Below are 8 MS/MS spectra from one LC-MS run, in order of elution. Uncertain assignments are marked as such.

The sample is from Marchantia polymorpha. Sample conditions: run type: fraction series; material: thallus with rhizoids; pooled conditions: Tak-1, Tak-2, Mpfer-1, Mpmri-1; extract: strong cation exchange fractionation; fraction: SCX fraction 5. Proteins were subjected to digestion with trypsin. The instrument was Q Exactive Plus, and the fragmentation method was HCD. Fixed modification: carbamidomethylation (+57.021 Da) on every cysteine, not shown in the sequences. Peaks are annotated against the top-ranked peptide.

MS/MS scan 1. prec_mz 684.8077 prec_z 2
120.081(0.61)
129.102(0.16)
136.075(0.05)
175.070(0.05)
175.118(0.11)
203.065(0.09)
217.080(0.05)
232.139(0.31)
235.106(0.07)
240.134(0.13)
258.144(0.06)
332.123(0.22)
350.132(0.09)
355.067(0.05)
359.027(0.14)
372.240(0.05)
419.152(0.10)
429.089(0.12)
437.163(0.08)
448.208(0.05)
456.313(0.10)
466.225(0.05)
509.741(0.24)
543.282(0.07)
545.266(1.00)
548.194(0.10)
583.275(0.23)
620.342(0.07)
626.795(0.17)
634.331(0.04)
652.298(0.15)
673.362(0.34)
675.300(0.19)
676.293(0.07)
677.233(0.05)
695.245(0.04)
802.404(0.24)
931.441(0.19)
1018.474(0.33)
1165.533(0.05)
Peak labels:
175.118 y1
232.139 y2
448.208 y4
545.266 y5
673.362 y6
802.404 y7
931.441 y8
466.225 y8^2
1018.474 y9
509.741 y9^2
1165.533 y10
583.275 y10^2
626.795 y11^2
203.065 b2
350.132 b3
437.163 b4
695.245 b6
332.123 b3-H2O
419.152 b4-H2O
548.194 b5-H2O
677.233 b6-H2O
175.070 a2
675.300 parent-H2O^2
217.080 internal SE
235.106 internal SF
240.134 internal EK-H2O
258.144 internal EK
120.081 imm F
Possible sequences:
#1 DSFSEEKPSEGR via the M+1 peak (0.99)

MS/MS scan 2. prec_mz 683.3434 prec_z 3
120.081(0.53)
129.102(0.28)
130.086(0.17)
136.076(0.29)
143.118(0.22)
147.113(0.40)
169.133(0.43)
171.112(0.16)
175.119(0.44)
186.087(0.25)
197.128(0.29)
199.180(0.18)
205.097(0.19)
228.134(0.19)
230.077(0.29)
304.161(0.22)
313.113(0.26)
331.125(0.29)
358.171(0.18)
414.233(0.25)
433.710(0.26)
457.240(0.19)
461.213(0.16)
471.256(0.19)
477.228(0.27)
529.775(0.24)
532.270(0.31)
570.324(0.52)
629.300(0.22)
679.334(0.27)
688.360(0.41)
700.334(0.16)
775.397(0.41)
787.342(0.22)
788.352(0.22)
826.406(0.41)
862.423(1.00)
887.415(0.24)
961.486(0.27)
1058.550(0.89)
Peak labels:
175.119 y1
304.161 y2
532.270 y4
688.360 y6
775.397 y7
862.423 y8
961.486 y9
1058.550 y10
529.775 y10^2
205.097 b2
461.213 b5
629.300 b7
700.334 b8
169.133 internal PV-CO
186.087 internal AN
197.128 internal PV
120.081 imm F
Possible sequences:
#1 FGANAPAATTSPVSSGVVEER via the M+1 peak (0.99)

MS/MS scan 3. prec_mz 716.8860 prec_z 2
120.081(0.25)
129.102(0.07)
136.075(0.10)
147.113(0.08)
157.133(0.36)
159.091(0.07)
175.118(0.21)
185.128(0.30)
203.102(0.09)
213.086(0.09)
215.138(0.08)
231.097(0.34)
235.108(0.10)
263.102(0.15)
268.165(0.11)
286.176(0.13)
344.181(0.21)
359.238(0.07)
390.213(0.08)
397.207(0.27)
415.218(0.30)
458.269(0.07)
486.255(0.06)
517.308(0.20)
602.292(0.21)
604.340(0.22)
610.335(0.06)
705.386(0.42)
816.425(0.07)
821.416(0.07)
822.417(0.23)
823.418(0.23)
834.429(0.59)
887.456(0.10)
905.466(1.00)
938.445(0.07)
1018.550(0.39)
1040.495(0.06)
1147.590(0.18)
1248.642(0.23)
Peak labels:
175.118 y1
359.238 y3
517.308 y5
604.340 y6
705.386 y7
834.429 y8
905.466 y9
1018.550 y10
1147.590 y11
1248.642 y12
185.128 b2
286.176 b3
415.218 b4
816.425 y8-H2O
887.456 y9-H2O
268.165 b3-H2O
397.207 b4-H2O
157.133 a2
203.102 internal TE-CO
213.086 internal TE-H2O
215.138 internal IT
231.097 internal TE
344.181 internal ITE
Possible sequences:
#1 AITELAETSGTALR (0.99)

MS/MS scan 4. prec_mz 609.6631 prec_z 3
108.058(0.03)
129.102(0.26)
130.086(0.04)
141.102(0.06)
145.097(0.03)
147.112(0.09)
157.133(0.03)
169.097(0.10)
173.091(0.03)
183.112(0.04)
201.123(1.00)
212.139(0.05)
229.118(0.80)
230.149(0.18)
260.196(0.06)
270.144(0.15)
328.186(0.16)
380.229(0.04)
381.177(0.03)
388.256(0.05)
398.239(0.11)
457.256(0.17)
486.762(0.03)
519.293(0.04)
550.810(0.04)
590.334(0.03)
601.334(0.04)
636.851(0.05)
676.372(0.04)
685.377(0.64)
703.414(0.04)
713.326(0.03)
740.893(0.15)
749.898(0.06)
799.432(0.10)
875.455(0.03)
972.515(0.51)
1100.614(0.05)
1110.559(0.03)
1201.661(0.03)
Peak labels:
147.112 y1
260.196 y2
388.256 y4
519.293 y5
590.334 y6
703.414 y7
875.455 y9
972.515 y10
486.762 y10^2
1100.614 y11
550.810 y11^2
1201.661 y12
601.334 y12^2
636.851 y13^2
685.377 y14^2
749.898 y15^2
799.432 y16^2
229.118 b2
328.186 b3
129.102 y1-H2O
130.086 y1-NH3
676.372 y14-H2O^2
740.893 y15-H2O^2
201.123 a2
141.102 internal PA-CO
145.097 internal AT-CO
169.097 internal PA
173.091 internal AT
212.139 internal TK-H2O
230.149 internal TK
270.144 internal PAT
398.239 internal PATK
Possible sequences:
#1 DIVEPATKPGDLAMGAIK via the M+1 peak (0.99)

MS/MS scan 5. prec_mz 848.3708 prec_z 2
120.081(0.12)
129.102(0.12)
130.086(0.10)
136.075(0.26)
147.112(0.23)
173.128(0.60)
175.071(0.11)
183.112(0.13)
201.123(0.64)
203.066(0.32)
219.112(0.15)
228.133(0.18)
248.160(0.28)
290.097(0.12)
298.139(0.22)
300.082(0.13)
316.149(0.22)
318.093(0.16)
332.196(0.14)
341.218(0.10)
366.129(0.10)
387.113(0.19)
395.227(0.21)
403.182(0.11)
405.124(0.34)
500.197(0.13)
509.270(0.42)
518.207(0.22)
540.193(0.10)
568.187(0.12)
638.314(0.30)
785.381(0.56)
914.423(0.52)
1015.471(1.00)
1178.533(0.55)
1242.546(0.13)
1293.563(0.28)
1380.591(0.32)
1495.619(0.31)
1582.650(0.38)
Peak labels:
147.112 y1
248.160 y2
395.227 y3
509.270 y4
638.314 y5
785.381 y6
914.423 y7
1015.471 y8
1178.533 y9
1293.563 y10
1380.591 y11
1495.619 y12
1582.650 y13
201.123 b2
316.149 b3
403.182 b4
518.207 b5
129.102 y1-H2O
130.086 y1-NH3
183.112 b2-H2O
298.139 b3-H2O
500.197 b5-H2O
173.128 a2
175.071 internal SD-CO
203.066 internal SD
290.097 internal SDS
300.082 internal DSD-H2O
318.093 internal DSD
366.129 internal SDY
405.124 internal SDSD
120.081 imm F
136.075 imm Y
Possible sequences:
#1 ISDSDYTEFENFTK (0.99)

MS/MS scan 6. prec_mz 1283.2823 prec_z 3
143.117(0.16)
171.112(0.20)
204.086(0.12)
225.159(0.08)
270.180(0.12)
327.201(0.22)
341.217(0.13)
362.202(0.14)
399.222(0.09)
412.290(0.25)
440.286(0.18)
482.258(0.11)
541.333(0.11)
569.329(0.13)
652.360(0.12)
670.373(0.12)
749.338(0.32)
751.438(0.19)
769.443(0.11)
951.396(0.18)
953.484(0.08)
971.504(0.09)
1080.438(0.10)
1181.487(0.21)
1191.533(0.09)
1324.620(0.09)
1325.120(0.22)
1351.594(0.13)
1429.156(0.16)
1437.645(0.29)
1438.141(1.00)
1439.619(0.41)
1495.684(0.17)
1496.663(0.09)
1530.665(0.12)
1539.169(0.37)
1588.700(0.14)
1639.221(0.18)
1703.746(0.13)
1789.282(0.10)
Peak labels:
362.202 y4
749.338 y8
951.396 y10
1080.438 y11
1181.487 y12
1351.594 y14
1191.533 y23^2
1325.120 y26^2
1438.141 y28^2
1495.684 y29^2
1539.169 y30^2
1588.700 y31^2
1639.221 y32^2
1703.746 y33^2
171.112 b2
270.180 b3
327.201 b4
440.286 b5
569.329 b6
670.373 b7
769.443 b8
971.504 b10
1429.156 y28-H2O^2
1530.665 y30-NH3^2
652.360 b7-H2O
751.438 b8-H2O
953.484 b10-H2O
143.117 a2
412.290 a5
541.333 a6
399.222 internal VGLE
Possible sequences:
#1 GLVGLETVSDPEGPLSEKDQN[+0.9840]QISGLTESDGNSEGSAK via the M+2 peak (0.55)
#2 GLVGLETVSDPEGPLSEKDQNQ[+0.9840]ISGLTESDGNSEGSAK via the M+2 peak (0.20)
#3 GLVGLETVSDPEGPLSEKDQ[+0.9840]NQISGLTESDGNSEGSAK via the M+2 peak (0.15)

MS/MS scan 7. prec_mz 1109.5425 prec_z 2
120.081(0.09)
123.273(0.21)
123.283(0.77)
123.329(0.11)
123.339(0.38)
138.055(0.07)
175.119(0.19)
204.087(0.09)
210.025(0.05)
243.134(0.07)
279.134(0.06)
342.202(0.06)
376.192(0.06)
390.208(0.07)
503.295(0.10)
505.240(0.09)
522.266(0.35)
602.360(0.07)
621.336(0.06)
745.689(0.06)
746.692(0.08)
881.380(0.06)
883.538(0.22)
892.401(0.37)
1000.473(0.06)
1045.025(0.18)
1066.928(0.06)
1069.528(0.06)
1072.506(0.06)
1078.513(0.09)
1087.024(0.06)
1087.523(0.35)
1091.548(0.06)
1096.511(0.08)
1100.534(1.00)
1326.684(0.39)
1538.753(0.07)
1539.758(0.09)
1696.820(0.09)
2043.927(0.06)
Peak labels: no assignments
Possible sequences: no peptide assigned

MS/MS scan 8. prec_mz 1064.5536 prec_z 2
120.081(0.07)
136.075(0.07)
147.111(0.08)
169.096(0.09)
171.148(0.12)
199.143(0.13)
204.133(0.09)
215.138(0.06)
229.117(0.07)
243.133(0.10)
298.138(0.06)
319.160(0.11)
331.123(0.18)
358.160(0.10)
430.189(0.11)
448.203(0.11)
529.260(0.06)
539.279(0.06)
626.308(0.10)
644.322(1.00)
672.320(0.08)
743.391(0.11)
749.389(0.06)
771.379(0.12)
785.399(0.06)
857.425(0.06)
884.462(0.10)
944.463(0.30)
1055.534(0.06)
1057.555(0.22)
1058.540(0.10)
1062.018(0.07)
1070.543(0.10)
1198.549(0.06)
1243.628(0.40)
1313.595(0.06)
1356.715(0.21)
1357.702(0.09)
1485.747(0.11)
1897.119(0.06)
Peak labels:
147.111 y1
204.133 y2
319.160 y3
448.203 y4
644.322 y6
743.391 y7
857.425 y8
944.463 y9
1057.555 y10
1243.628 y11
1356.715 y12
1485.747 y13
199.143 b2
529.260 b5
771.379 b7
884.462 b8
1070.543 b9
430.189 y4-H2O
626.308 y6-H2O
171.148 a2
1055.534 parent-NH3^2
215.138 internal LE-CO
229.117 internal DL
243.133 internal LE
331.123 internal SQD
358.160 internal DLE
Possible sequences:
#1 VVSQDLEIWLSNVPVEDGK via the M+1 peak (0.99)